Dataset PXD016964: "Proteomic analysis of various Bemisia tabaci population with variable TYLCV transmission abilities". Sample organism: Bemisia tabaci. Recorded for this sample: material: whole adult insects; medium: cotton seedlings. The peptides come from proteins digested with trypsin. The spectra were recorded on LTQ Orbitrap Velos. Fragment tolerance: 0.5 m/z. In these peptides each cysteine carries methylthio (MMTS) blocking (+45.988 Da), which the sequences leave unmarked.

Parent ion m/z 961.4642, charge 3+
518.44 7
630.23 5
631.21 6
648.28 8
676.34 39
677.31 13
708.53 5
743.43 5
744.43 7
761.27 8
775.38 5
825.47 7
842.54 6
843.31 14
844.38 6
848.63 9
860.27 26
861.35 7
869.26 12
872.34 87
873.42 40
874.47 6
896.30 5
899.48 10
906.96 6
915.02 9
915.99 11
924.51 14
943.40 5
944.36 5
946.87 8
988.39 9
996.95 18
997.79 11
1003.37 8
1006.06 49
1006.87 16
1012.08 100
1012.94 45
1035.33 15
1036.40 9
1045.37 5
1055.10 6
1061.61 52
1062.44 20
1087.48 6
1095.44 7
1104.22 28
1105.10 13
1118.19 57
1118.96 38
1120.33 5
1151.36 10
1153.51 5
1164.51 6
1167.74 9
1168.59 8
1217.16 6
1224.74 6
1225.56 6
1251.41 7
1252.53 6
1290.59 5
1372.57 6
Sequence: SSEMNVLVPKPNGDYSEYPVPEQFR
Confidence: 99%
PTMs: none
Formula: C128H192N32O42S
Theoretical neutral mass: 2881.3593 Da
Error: +4.0 ppm
Matched intensity: 64%
Cleavages seen: 12 of 24
From protein: Adenylyl cyclase-associated protein (BEMITA_LOCUS1796, A0A9P0A2S8)
Taxon: Bemisia tabaci
Stretches of unproven order: S1-M4, P9-K10, P11-Y15, S16-E17, P21-E22, Q23-R25
Fragment matches:
518.44 7 n/a
630.23 5 b6-H2O
631.21 6 b6-NH3
648.28 8 b6
676.34 39 y5
677.31 13 n/a
708.53 5 n/a
743.43 5 n/a
744.43 7 n/a
761.27 8 b7
775.38 5 y6
825.47 7 n/a
842.54 6 n/a
843.31 14 b8-NH3
844.38 6 b8-NH3 iso1
848.63 9 n/a
860.27 26 b8
861.35 7 b8 iso1
869.26 12 n/a
872.34 87 y7
873.42 40 y7 iso1
874.47 6 n/a
896.30 5 n/a
899.48 10 y15(2+)
906.96 6 n/a
915.02 9 n/a
915.99 11 n/a
924.51 14 b17(2+)
943.40 5 n/a
944.36 5 n/a
946.87 8 n/a
988.39 9 n/a
996.95 18 b18-H2O(2+)
997.79 11 n/a
1003.37 8 n/a
1006.06 49 b18(2+)
1006.87 16 n/a
1012.08 100 y17(2+)
1012.94 45 n/a
1035.33 15 y8
1036.40 9 y8 iso1
1045.37 5 n/a
1055.10 6 n/a
1061.61 52 y18(2+)
1062.44 20 n/a
1087.48 6 n/a
1095.44 7 n/a
1104.22 28 b20(2+)
1105.10 13 n/a
1118.19 57 y19(2+)
1118.96 38 n/a
1120.33 5 n/a
1151.36 10 n/a
1153.51 5 n/a
1164.51 6 n/a
1167.74 9 y20(2+)
1168.59 8 n/a
1217.16 6 b22(2+)
1224.74 6 y21(2+)
1225.56 6 n/a
1251.41 7 y10
1252.53 6 y10 iso1
1290.59 5 n/a
1372.57 6 n/a